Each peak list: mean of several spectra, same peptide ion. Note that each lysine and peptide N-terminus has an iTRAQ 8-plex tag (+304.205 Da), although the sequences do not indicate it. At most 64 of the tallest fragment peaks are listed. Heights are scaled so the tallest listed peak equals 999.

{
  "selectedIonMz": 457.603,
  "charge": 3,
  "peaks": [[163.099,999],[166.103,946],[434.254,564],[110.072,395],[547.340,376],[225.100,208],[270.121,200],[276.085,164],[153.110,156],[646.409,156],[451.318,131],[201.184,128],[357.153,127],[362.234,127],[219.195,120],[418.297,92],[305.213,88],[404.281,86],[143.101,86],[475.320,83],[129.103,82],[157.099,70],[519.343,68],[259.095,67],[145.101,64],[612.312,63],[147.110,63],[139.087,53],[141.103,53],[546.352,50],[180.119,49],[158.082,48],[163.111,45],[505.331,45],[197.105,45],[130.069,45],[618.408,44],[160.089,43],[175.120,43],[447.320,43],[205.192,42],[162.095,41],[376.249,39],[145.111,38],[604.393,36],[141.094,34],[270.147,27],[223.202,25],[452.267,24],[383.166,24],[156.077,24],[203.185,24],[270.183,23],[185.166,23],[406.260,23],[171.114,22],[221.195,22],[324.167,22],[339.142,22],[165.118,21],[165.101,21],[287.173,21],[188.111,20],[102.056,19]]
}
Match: ELVLGVVSHN (very high, 99%)
Modified residues: only the fixed ones
Molecular formula: C54[13C]7H103N16[15N]O18
Intensity explained: 31%
From protein: Chaperone protein ClpB (clpB, P63284)
Location: 739-748
Peak assignments: 434.254 -> b1 | 110.072 -> Imm-H | 547.340 -> b2 | 270.121 -> y2 | 646.409 -> b3 | 357.153 -> y3 | 305.213 -> whole tag | 519.343 -> a2 | 612.312 -> y6 | 618.408 -> a3 | 270.183 -> internal VLG | 406.260 -> a1 | 324.167 -> internal VSH | 339.142 -> y3-18 | 102.056 -> Imm-E

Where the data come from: Taxonomy: Escherichia coli. How were the ions fragmented? By HCD.